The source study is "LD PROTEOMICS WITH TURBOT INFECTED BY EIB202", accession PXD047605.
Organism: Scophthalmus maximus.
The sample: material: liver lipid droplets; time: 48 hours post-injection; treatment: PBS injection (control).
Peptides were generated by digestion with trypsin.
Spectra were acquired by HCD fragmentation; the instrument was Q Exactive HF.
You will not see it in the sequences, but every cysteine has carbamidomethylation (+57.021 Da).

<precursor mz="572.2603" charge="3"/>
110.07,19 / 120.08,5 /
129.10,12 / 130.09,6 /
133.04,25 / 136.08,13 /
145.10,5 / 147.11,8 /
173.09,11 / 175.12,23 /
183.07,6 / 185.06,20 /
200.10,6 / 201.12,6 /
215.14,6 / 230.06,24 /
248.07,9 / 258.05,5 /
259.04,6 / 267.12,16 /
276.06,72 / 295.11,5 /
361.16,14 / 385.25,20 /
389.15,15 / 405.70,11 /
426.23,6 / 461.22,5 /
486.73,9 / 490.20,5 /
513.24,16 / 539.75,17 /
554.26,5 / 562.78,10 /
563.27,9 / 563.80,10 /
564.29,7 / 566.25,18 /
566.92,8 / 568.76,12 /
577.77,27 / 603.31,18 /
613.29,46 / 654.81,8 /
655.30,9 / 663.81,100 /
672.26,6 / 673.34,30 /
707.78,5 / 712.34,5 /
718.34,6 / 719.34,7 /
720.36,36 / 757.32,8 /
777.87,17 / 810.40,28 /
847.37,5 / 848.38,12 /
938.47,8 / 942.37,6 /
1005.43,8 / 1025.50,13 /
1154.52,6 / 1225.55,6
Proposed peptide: CDITAESQHCQPIR (prob. 99%)
Molecular formula: C68H111N23O25S2 | Monoisotopic mass: 1713.7563 Da | Matched intensity: 66% | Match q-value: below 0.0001 | Protein match: Integrin subunit alpha 4 (ITGA4, A0A8D2ZTS3) | Position in protein: 92-105
Assigned peaks:
imm(H): 110.07
a1: 133.04
int TA-28: 145.10
int TA: 173.09
y1: 175.12
int IT: 215.14
a2: 248.07
b2-18: 258.05
b2: 276.06
a3: 361.16
y3: 385.25
b3: 389.15
y6^2+: 405.70
y7-17^2+: 461.22
b4: 490.20
p-18^3+: 566.25
y9-18^2+: 568.76
y9^2+: 577.77
y10^2+: 613.29
y11-18^2+: 654.81
y11-17^2+: 655.30
y11^2+: 663.81
b6-18: 672.26
y5: 673.34
y12^2+: 720.36
y13^2+: 777.87
y6: 810.40
y7: 938.47
y8: 1025.50
y9: 1154.52